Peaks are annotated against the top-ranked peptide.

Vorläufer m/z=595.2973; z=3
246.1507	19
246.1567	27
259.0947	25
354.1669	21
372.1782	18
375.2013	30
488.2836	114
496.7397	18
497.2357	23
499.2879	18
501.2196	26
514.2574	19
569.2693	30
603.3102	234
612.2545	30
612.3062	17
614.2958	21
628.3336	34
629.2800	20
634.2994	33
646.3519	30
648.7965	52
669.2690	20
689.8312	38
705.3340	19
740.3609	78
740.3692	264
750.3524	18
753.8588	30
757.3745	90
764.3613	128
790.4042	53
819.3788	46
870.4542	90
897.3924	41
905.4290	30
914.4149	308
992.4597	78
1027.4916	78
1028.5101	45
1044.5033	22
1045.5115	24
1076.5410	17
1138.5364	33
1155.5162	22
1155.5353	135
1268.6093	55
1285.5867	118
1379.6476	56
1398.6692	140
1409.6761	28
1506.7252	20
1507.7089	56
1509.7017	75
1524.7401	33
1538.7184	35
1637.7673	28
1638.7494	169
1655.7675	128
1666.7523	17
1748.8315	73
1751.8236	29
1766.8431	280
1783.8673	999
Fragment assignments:
mz,ion
246.1567,y2
259.0947,internal EE
354.1669,internal ELE-H2O
372.1782,internal ELE
375.2013,y3
488.2836,y4
499.2879,b4
501.2196,internal ELEE
514.2574,y8++
603.3102,y5
628.3336,b5
648.7965,b10++
705.3340,b11++
740.3692,y6
757.3745,b6
764.3613,y12++
819.3788,y13-H2O++
870.4542,b7
897.3924,y7-NH3
914.4149,y7
1027.4916,y8
1044.5033,b8
1045.5115,b8 iso1
1138.5364,y9-H2O
1285.5867,y10
1398.6692,y11
1409.6761,b11
1509.7017,y12-H2O
1538.7184,b12
1637.7673,y13-H2O
1638.7494,y13-NH3
1655.7675,y13
1783.8673,precursor
Possible identities:
#1 KQELEEIC(+71.04)HDLEAR, confident
Chemical formula: C74H122N22O27S; Mass error: +7.3 ppm; Cleavages seen: 12 of 13; Species: Homo sapiens

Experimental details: Sample species: Homo sapiens. Recorded for this sample: material: cerebral cortex; clinical group: chronic traumatic encephalopathy; extract: sarkosyl-insoluble fraction. Enzymatic digestion was performed using trypsin. Note that the instrument was timsTOF Pro.